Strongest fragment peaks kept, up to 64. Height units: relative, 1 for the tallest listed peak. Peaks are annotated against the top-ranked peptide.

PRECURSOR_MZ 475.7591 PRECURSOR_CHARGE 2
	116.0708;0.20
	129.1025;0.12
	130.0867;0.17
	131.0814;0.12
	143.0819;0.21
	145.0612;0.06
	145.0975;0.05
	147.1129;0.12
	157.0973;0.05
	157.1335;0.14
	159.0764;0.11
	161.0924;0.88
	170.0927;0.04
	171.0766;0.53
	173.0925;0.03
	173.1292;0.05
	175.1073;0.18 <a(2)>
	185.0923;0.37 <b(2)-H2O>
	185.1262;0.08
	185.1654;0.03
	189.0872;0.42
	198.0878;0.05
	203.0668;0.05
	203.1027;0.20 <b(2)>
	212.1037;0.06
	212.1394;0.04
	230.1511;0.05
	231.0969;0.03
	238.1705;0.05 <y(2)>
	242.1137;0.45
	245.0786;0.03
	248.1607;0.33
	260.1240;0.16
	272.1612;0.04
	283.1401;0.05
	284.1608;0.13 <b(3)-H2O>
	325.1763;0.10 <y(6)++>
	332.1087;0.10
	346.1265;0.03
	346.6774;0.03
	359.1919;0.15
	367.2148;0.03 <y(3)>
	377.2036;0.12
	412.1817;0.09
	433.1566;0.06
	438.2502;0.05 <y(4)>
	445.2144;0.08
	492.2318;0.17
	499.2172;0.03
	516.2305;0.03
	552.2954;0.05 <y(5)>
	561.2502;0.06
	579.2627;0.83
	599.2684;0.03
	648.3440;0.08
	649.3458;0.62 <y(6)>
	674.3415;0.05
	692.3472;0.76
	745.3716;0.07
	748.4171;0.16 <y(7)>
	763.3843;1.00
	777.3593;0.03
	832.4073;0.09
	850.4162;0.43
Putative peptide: TTVPNAESK[+4.0251] (0.99)
Modifications: a SILAC label on K9
Chemical formula: C39H63[2H]4N11O16
Error: +1.9 ppm
Bonds covered: 6 of 8
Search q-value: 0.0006
Protein match: THO complex subunit 2 (THOC2, Q8NI27)
Residues: 1344-1352
Precursor neutral mass: 949.504 Da

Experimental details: The origin of the sample is Homo sapiens. The sample: strain: HAP1; material: cells; dose: 5 µM; time: 4 hours; extract: diGly (ubiquitin remnant) peptide enrichment. The protease used was trypsin. Tandem mass spectra were obtained on Q Exactive Plus by means of HCD fragmentation.